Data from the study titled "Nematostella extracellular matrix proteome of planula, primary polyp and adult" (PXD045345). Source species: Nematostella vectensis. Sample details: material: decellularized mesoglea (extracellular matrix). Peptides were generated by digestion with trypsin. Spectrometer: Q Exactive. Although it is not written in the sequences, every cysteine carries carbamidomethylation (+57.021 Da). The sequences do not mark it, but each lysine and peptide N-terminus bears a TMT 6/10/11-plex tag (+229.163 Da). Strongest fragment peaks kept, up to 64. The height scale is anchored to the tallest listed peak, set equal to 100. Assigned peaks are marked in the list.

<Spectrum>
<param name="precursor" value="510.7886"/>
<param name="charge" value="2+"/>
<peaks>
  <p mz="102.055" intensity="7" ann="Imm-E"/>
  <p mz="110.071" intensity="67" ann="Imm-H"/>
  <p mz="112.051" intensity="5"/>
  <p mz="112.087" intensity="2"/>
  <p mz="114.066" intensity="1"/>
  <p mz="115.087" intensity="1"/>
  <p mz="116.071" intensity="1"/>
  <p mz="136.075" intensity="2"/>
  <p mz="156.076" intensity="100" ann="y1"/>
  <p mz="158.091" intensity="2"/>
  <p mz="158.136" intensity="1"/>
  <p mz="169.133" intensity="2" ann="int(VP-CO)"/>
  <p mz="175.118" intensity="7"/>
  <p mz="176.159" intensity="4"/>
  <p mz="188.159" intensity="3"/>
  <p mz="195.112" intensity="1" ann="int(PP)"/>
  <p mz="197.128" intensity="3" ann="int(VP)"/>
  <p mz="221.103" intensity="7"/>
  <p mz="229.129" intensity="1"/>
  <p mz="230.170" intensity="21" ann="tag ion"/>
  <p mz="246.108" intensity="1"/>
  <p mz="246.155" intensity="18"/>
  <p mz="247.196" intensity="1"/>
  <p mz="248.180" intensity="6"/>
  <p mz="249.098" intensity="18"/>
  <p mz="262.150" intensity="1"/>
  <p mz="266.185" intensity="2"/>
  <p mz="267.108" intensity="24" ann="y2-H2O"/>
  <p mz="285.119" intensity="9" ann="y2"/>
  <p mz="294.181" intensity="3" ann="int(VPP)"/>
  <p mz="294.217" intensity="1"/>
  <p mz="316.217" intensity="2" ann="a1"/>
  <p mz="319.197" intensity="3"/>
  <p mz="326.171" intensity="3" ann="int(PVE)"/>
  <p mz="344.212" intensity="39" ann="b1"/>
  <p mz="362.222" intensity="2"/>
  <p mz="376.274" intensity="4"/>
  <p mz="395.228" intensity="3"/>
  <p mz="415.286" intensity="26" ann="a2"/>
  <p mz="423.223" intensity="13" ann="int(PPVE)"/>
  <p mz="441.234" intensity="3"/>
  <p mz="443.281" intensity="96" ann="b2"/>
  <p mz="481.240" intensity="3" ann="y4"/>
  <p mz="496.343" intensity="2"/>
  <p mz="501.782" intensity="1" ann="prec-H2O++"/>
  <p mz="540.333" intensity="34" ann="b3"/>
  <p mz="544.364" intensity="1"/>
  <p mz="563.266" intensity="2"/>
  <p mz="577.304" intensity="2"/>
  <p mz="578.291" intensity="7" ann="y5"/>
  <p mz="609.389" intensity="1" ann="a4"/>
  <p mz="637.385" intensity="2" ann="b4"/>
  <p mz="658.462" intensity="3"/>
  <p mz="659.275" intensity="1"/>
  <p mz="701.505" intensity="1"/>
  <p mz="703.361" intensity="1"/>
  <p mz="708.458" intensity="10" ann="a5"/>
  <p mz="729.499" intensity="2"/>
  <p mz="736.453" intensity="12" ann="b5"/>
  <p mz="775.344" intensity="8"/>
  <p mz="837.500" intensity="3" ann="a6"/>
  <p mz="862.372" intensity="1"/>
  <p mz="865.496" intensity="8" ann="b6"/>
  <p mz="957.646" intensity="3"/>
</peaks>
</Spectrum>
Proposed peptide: NVPPVEH [0.98]
Modified residues: only the fixed ones
Formula: C43[13C]4H74N11[15N]O13
Intensity explained: 79%
Backbone bonds with an ion: 6 of 6
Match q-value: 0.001
Source protein: SCP domain-containing protein (NEMVEDRAFT_v1g79411, A7RF72)
Protein positions: 151-157
Neutral mass: 1019.563 Da
Termini: one end was not made by the enzyme